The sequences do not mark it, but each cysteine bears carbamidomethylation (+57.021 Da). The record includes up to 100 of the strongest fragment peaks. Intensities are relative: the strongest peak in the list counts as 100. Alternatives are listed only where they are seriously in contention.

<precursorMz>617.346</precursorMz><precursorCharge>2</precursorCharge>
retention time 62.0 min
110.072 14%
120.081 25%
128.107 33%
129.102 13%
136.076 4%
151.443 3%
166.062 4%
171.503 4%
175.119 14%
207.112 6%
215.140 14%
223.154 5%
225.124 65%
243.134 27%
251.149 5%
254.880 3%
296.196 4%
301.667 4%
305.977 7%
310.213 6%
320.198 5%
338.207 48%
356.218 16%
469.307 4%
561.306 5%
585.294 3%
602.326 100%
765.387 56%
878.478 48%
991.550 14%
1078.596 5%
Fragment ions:
175.119	y1 +R
602.326	y6
301.667	y6^2
765.387	y7 +Y
878.478	y8 +L
991.550	y9 +I
1078.596	y10 +S
243.134	b2 +[Acetyl]-LS
356.218	b3 +I
469.307	b4 +L
585.294	y6-NH3
225.124	b2-H2O
338.207	b3-H2O
128.107	a1
215.140	a2
136.076	immonium Y
Top candidate: [Acetyl]-LSILYPATTGR
Confidence: 90%
Modified residues: acetylation on the N-terminus
Molecular formula: C56H92N14O17
Monoisotopic mass: 1232.6765 Da
Explained intensity: 81%
Bond coverage: 6 of 10
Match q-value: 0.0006
Protein: Peroxiredoxin-6 (PRDX6, P30041)
Taxon: Homo sapiens
Stretches of unproven order: P6-G10

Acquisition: The sample was prepared from Homo sapiens. The sample: run type: fraction series; material: kidney cortex biopsy, pooled; fraction: gel slice 19. The proteins had been digested by trypsin. Instrument = Q Exactive HF.